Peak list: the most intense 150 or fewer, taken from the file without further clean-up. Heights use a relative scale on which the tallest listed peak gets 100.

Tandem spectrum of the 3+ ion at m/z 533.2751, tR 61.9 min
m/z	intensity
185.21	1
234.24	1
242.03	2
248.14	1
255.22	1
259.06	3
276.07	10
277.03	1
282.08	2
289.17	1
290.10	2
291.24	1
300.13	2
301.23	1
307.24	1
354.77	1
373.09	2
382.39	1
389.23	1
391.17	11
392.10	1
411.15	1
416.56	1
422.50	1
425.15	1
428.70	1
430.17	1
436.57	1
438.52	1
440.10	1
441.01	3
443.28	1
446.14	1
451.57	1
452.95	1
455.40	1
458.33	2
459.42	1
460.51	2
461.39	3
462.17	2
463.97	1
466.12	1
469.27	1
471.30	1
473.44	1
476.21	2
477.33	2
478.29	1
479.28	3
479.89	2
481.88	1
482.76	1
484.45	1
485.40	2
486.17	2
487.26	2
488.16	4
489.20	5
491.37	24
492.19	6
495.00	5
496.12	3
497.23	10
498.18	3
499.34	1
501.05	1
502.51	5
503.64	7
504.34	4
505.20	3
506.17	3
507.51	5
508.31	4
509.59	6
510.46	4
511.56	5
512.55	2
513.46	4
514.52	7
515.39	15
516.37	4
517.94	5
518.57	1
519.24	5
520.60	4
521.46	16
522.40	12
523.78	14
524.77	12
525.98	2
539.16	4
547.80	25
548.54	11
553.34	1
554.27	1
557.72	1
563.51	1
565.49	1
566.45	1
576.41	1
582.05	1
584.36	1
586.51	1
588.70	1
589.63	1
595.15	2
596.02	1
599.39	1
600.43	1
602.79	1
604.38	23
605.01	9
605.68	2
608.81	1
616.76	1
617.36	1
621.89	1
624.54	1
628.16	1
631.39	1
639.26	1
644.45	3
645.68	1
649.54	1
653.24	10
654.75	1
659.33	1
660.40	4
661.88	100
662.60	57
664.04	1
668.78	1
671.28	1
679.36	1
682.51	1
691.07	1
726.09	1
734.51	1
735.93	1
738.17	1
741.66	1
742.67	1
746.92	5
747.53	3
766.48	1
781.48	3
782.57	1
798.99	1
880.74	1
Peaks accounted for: 644.45 [y6], 781.48 [y7], 491.37 [y9²⁺], 547.80 [y10²⁺], 604.38 [y11²⁺], 661.88 [y12²⁺], 276.07 [b2], 521.46 [b9²⁺], 373.09 [b3-H2O], 391.17 [b3 or y7²⁺], 782.57 [y7 13C]
Possible identities:
1) DC(+57.02)DIITVHSLHGPK(+6.02) | very strong
Modifications: carbamidomethylation on C2 and a heavy SILAC label on K14
Calculated mass: 1596.8026 Da
Share of listed intensity explained: 36%
Bond coverage: 7 of 13
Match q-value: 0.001
From protein: Prephenate dehydrogenase [NADP(+)] (TYR1, P20049)
Location: 123-136

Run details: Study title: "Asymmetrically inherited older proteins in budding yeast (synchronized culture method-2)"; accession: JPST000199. organism=Saccharomyces cerevisiae. Sample conditions: run type: fraction series; material: daughter cells; time: one synchronized cell cycle from virgin G1 cells; fraction: 13. For digestion, trypsin was used. The peptides were measured on LTQ Orbitrap. Low-resolution MS/MS; allow 0.5 m/z on fragment masses.